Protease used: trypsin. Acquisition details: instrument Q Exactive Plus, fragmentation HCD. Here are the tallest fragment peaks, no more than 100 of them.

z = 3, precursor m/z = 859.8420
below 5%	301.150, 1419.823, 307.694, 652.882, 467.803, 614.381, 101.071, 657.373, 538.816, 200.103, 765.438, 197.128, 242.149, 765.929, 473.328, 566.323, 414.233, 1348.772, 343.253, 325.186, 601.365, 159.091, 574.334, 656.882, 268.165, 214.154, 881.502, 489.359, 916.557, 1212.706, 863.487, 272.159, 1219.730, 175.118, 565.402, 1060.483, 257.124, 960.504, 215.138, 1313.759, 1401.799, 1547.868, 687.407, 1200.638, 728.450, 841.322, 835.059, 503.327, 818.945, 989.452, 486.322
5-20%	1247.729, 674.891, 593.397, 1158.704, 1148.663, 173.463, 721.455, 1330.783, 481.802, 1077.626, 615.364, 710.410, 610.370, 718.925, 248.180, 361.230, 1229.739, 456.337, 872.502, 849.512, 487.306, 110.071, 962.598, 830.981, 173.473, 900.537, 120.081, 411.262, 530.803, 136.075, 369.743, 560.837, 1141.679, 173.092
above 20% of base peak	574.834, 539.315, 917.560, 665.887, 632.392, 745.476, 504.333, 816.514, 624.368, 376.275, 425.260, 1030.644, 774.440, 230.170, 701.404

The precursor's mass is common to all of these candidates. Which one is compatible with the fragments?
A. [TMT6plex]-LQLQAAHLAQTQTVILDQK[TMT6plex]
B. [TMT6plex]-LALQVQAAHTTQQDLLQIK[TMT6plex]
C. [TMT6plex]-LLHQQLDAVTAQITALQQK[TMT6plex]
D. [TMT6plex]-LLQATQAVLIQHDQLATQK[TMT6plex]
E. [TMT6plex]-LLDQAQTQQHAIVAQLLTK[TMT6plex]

Answer: C
b and y ions that find a matching peak: 3 for A, 3 for B, 33 for C, 6 for D and 4 for E.

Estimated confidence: 99%
Peak labels: y1 = 376.28, y2 = 504.33, y3 = 632.39, y4 = 745.48, y5 = 816.51, y6 = 917.56, y7 = 1030.64, y8 = 1158.70, y9 = 1229.74, y10 = 1330.78, b1 = 343.25, b2 = 456.34, b3 = 593.40, b4 = 721.46, b4++ = 361.23, b5 = 849.51, b5++ = 425.26, b6 = 962.60, b6++ = 481.80, b7 = 1077.63, b7++ = 539.32, b8 = 1148.66, b8++ = 574.83, b9 = 1247.73, b9++ = 624.37, b10 = 1348.77, b10++ = 674.89, b11 = 1419.82, b11++ = 710.41, b12 = 1547.87, b12++ = 774.44, b13++ = 830.98, b14++ = 881.50, y2-H2O = 486.32, y2-NH3 = 487.31, y3-H2O = 614.38, y4-NH3 = 728.45, y6-NH3 = 900.54, y8-NH3 = 1141.68, y9-NH3 = 1212.71, y10-NH3 = 1313.76, b7-NH3++ = 530.80, b8-NH3++ = 566.32, b11-H2O = 1401.80, b11-H2O++ = 701.40, b12-H2O++ = 765.44, b12-NH3++ = 765.93, b14-H2O++ = 872.50, a3 = 565.40, a9 = 1219.73, int(TA) = 173.09, int(IT-H2O) = 197.13, int(AQ) = 200.10, int(QL-CO) = 214.15, int(IT) = 215.14, int(QL) = 242.15, int(QQ) = 257.12, int(AVT) = 272.16, int(TAQ) = 301.15, int(TAQI) = 414.23, imm. Q = 101.07, imm. H = 110.07, cleaved tag = 230.17